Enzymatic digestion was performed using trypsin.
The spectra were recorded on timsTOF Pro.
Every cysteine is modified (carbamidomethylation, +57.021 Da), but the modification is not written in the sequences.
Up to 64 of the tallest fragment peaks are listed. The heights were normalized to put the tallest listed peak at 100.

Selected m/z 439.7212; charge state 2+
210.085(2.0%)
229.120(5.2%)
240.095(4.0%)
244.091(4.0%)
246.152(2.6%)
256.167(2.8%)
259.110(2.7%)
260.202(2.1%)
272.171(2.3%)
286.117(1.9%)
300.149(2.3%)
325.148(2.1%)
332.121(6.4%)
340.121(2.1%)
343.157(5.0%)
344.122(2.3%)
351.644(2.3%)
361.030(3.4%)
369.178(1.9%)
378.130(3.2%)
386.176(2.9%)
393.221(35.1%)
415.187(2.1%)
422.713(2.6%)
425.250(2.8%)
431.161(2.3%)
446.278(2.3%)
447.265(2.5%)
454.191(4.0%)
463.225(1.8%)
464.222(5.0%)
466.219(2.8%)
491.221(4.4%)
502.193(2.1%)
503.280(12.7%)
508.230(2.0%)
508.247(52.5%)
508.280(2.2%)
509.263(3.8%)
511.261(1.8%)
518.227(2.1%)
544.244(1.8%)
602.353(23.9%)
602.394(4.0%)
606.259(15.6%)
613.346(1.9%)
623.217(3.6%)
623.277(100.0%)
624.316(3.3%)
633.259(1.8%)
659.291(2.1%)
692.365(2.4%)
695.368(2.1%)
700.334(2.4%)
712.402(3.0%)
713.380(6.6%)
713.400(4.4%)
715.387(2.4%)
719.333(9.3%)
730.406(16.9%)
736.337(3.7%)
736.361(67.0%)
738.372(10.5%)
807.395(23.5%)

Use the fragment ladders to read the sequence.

Precursor m/z 439.7212, charge 2+, neutral mass 877.428 Da.

From a start of water plus a proton (19.018), the y ions read from the C-terminal end:
y2 246.152: +227.134 = a gap (could be A + R, or L/I + N, or Q + V, in either order)
y3 393.221: +147.069 = F
y4 508.247: +115.026 = D
y5 623.277: +115.030 = D
y6 736.361: +113.084 = L/I
y7 807.395: +71.034 = A
Remainder from the last y ion to MH+: 71.04 = A

Reading, N- to C-terminus: AALDDF[227.134] (unresolved stretches are given as masses). I and L are not distinguished.

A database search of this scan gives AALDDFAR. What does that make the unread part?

AR weighs 227.138, for the gap of 227.134.
The whole peptide comes to 877.429 Da, against 877.428 measured.

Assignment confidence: confident, 99%
Annotation: 623.28 is y5, 736.36 is y6, 508.25 is y4, 393.22 is y3, 807.40 is y7, 606.26 is y5-NH3, 719.33 is y6-NH3, 491.22 is y4-NH3, 378.13 is DDF internal, 256.17 is b3, 246.15 is y2